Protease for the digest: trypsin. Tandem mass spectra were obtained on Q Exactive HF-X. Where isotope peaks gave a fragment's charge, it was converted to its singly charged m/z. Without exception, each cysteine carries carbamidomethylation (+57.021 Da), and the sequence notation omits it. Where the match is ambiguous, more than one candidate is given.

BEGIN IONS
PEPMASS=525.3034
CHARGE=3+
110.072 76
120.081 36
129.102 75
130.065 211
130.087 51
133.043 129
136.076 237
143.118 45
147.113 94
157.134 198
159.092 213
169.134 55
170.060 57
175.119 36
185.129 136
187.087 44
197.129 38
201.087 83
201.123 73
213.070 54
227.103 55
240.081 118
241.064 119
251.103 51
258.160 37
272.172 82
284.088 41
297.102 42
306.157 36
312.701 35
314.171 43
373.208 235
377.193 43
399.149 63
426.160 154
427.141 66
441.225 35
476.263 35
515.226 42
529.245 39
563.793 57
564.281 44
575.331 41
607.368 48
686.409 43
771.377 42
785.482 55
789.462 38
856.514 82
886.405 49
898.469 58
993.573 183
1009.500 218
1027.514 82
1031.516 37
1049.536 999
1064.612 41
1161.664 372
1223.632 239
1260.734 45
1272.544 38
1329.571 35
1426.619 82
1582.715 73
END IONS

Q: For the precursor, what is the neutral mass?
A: With 1.00728 as the proton mass, (m/z − 1.00728) × 3 = 1572.888 Da.

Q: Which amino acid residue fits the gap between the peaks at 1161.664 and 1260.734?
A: Delta = 99.070; match: valine (V) (residue mass 99.068).

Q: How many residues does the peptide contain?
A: 15 residues long.

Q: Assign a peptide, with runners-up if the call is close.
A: LAEVPAHAVVTLPEK, confident, 99%

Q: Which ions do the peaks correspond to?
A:
m/z 110.07: immonium H
m/z 129.10: y1-H2O
m/z 130.09: y1-NH3
m/z 147.11: y1
m/z 157.13: a2
m/z 185.13: b2
m/z 306.16: internal PAH
m/z 314.17: b3
m/z 373.21: y3
m/z 377.19: internal PAHA
m/z 476.26: internal PAHAV
m/z 575.33: internal PAHAVV
m/z 686.41: y6
m/z 785.48: y7
m/z 856.51: y8
m/z 993.57: y9
m/z 1064.61: y10
m/z 1161.66: y11
m/z 1260.73: y12